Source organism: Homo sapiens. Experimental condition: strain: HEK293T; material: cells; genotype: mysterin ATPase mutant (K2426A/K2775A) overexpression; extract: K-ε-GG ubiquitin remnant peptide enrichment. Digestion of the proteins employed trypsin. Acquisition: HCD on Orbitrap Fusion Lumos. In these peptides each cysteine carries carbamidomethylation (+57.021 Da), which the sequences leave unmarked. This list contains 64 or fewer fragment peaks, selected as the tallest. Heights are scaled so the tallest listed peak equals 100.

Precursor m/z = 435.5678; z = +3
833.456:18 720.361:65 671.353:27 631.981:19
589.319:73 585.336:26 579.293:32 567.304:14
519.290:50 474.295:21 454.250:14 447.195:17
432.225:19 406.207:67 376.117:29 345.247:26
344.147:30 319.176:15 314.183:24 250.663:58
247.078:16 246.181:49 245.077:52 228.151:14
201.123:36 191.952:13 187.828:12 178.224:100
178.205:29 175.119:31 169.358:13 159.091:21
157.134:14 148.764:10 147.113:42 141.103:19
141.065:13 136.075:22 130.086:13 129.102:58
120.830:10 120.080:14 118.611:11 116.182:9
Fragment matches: 129.102 is y1-H2O, 130.086 is y1-NH3, 141.065 is b2-H2O, 147.113 is y1, 246.181 is y2, 344.147 is internal-DEV, 345.247 is y3, 376.117 is internal-MDE, 474.295 is y4, 585.336 is b5, 589.319 is y5, 720.361 is y6
First choice: GTK(+114.04)ALMDEVVK
Assignment confidence: 99%
Other possibilities: none
Modifications: a diglycine remnant of ubiquitin on K3; Chemical formula: C55H97N15O19S; From protein: Phosphoglycerate kinase 1 (PGK1, P00558); Residues: 351-361; Neutral mass: 1303.682 Da